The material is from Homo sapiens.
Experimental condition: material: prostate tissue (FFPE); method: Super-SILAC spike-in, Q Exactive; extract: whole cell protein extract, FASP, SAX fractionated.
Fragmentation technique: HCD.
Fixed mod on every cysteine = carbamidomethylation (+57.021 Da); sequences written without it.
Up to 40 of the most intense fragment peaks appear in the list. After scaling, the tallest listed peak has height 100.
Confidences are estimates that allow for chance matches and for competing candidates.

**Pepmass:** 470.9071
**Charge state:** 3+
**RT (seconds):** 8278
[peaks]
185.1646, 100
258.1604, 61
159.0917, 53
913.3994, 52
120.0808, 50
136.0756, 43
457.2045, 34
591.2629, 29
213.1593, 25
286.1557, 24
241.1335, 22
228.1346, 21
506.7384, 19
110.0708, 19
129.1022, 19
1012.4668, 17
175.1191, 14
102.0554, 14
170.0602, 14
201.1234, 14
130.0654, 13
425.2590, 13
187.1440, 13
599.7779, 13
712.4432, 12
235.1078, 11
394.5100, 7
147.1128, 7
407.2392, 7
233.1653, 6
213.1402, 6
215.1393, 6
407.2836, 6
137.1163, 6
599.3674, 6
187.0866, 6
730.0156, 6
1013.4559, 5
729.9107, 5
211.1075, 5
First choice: LVWVN[Deamidated]EEDHLR - 0.99
Monoisotopic mass: 1409.6939 Da
Intensity explained: 61%
Bond coverage: 5 of 10
Observed mass: 1409.699 Da
Order not shown by the fragments: L1-V2, N5-D8, H9-L10
Fragment matches: imm. E 102.06, imm. H 110.07, imm. W 159.09, y1 175.12, a2 185.16, b2 213.16, VW-CO internal 258.16, VW internal 286.16, y3 425.26, y7++ 457.20, y8++ 506.74, y9-NH3++ 591.26, y9++ 599.78, y7 913.40, y8 1012.47